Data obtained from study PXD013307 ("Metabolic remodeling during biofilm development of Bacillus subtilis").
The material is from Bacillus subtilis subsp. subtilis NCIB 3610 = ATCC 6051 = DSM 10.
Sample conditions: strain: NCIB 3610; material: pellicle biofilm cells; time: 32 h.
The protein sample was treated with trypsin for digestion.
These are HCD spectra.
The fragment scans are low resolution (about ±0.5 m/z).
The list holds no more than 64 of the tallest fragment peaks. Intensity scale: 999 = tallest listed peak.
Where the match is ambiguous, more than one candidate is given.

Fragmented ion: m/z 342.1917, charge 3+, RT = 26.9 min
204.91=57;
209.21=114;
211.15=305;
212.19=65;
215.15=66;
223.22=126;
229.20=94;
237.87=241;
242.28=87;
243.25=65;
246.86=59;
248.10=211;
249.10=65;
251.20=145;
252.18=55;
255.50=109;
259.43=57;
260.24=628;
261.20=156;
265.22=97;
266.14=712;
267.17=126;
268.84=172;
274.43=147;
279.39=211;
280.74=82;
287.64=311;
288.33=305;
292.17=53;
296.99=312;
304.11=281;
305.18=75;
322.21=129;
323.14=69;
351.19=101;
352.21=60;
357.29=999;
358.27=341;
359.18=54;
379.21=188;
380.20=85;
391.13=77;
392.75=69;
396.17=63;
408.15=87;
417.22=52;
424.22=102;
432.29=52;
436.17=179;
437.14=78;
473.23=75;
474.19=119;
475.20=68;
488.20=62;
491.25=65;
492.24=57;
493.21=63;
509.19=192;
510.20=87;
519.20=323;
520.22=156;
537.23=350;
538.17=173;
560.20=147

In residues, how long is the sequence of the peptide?
10 residues.

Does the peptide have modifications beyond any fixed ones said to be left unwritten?
The answer is no.

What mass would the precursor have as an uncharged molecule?
It comes to 1023.553 Da, via (m/z − 1.00728) × 3.

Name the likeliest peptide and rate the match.
GAHIGTMPLK
How sure: 99%

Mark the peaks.
248.10 = b3-H2O, 260.24 = y2, 266.14 = b3, 351.19 = a4, 357.29 = y3, 358.27 = y3 M+1, 379.21 = b4, 436.17 = b5, 488.20 = y4, 537.23 = b6

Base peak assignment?
Peak m/z 357.29 -> y3: the last 3 residues (PLK), charge 1+.

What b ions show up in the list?
b3, b4, b5 and b6.

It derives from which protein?
Transaldolase (tal, P19669), residues 179 to 188.

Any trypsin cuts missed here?
Missed cleavages: none.